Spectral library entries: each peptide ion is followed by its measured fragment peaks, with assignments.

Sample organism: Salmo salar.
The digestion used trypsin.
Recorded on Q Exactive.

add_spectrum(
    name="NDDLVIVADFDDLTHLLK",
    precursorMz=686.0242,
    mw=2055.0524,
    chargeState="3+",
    data=[(175.119, 18), (178.053, 19), (184.073, 51), (185.165, 66), (201.124, 31), (210.026, 46), (213.160, 56), (229.118, 38), (230.077, 74, "b2"), (286.139, 9, "internal VAD"), (294.181, 7), (328.188, 33, "internal DLV"), (344.146, 8, "internal DDL"), (345.104, 76, "b3"), (354.129, 7), (359.029, 20), (373.282, 13, "y3"), (378.128, 7, "internal DFD"), (431.196, 16), (458.190, 24, "b4"), (504.318, 25), (510.341, 18, "y4"), (544.275, 9), (608.810, 6, "y10^2"), (611.386, 17, "y5"), (614.362, 100), (644.830, 8), (667.336, 13), (694.367, 6), (745.406, 18), (819.429, 9), (839.496, 17, "y7"), (858.477, 6), (954.536, 28, "y8"), (1028.475, 17), (1101.613, 25), (1141.547, 15), (1216.624, 33, "y10"), (1287.654, 59, "y11"), (1386.730, 23, "y12")]
)
Confidence in the match: confident

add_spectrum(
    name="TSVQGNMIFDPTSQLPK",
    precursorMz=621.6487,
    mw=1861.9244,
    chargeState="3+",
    data=[(171.113, 11), (184.074, 54), (199.108, 19), (210.025, 43), (217.137, 23), (225.099, 19), (244.166, 47, "y2"), (263.102, 19), (265.118, 44), (283.103, 7), (293.114, 29), (300.132, 10, "internal QGN"), (354.141, 25), (357.251, 6, "y3"), (375.235, 7), (385.724, 40, "y7^2"), (396.190, 10), (406.143, 22), (414.200, 41, "internal PTSQ"), (467.226, 30), (527.284, 29, "internal PTSQL"), (533.303, 7), (570.256, 8, "b6-NH3"), (572.342, 24, "y5"), (577.315, 10), (580.311, 19), (604.293, 9), (634.338, 26), (642.312, 19), (673.387, 27, "y6"), (705.373, 100), (718.326, 22, "b7"), (770.441, 89, "y7"), (789.384, 18), (818.464, 38), (885.470, 23, "y8"), (949.495, 29), (1032.533, 24, "y9"), (1198.599, 10), (1222.099, 6)]
)
Confidence in the match: confident

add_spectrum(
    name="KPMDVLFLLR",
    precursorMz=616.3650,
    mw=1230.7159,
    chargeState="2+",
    data=[(169.097, 20), (175.119, 32, "y1"), (178.053, 15), (201.123, 48), (210.025, 51), (234.185, 17), (276.102, 6), (298.139, 19), (338.182, 5), (339.185, 12, "b3-H2O"), (344.127, 23, "internal PMD"), (347.229, 11), (388.122, 46), (415.201, 5), (443.196, 12, "internal PMDV"), (448.277, 22), (462.293, 5), (501.279, 6), (501.781, 20), (548.355, 17, "y4"), (561.359, 14), (569.248, 7), (591.327, 10), (607.359, 16, "parent-H2O^2"), (632.399, 10), (661.438, 21, "y5"), (704.420, 6), (736.408, 4), (760.504, 40, "y6"), (815.449, 4), (833.461, 23), (848.493, 4), (875.536, 54, "y7"), (904.495, 21), (905.506, 22), (964.514, 5), (1001.556, 6), (1006.572, 48, "y8"), (1076.563, 4), (1103.627, 100, "y9")]
)
Confidence in the match: confident

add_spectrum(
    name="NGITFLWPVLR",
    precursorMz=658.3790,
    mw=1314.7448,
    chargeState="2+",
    data=[(172.071, 51, "b2"), (175.119, 19, "y1"), (197.128, 9, "internal PV"), (226.118, 13), (249.123, 11, "internal TF"), (268.128, 14, "b3-NH3"), (285.155, 34, "b3"), (288.202, 4, "y2"), (310.211, 5, "internal PVL"), (351.165, 8), (362.206, 6, "internal ITF"), (368.192, 7, "b4-H2O"), (386.203, 4, "b4"), (401.217, 3), (467.297, 22, "y4-NH3"), (470.241, 4), (476.263, 3), (484.323, 52, "y4"), (498.234, 3), (515.261, 3, "b5-H2O"), (636.348, 1), (652.389, 2), (653.377, 7, "y5-NH3"), (670.402, 56, "y5"), (783.485, 41, "y6"), (789.428, 2), (930.554, 39, "y7"), (987.574, 7), (1014.585, 2), (1031.601, 100, "y8"), (1144.685, 3, "y9"), (1212.686, 2)]
)
Confidence in the match: confident